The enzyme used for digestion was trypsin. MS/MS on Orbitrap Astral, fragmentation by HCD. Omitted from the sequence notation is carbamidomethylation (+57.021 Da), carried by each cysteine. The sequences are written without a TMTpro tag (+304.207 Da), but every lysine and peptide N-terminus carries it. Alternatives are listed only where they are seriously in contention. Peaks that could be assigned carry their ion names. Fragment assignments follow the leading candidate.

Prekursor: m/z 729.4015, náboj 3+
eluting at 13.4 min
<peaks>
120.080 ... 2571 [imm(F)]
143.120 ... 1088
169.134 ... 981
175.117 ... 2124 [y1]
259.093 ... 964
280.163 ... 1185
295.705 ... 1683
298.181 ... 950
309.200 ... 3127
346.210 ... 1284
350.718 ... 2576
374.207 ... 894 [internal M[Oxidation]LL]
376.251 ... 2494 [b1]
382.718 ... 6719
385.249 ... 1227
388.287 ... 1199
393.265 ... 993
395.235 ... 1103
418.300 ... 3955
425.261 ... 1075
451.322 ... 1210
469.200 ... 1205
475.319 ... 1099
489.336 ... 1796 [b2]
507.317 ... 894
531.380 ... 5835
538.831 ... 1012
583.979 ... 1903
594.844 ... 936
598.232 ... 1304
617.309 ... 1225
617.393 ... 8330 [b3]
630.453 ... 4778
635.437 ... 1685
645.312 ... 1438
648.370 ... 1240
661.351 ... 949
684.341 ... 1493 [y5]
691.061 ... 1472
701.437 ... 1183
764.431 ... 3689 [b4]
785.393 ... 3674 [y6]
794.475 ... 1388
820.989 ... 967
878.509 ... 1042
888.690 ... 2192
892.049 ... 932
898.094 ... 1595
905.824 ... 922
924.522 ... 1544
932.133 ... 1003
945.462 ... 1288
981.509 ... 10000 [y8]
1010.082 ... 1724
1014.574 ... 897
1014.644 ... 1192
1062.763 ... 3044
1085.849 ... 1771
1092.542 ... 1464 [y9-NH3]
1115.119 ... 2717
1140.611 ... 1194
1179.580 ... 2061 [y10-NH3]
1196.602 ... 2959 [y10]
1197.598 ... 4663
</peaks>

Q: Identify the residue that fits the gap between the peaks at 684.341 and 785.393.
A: The peaks are 101.052 apart, matching threonine (T) with residue mass 101.048.

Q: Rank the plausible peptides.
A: ALQM[Oxidation]LLSQPVTYQAFR
Reliability: confident, 99%

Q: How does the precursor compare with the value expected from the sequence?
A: Calculated m/z 729.4036 implies an error of -2.9 ppm.

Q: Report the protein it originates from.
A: Bcl-2-like protein 13 (BCL2L13, Q9BXK5), residues 122 to 137.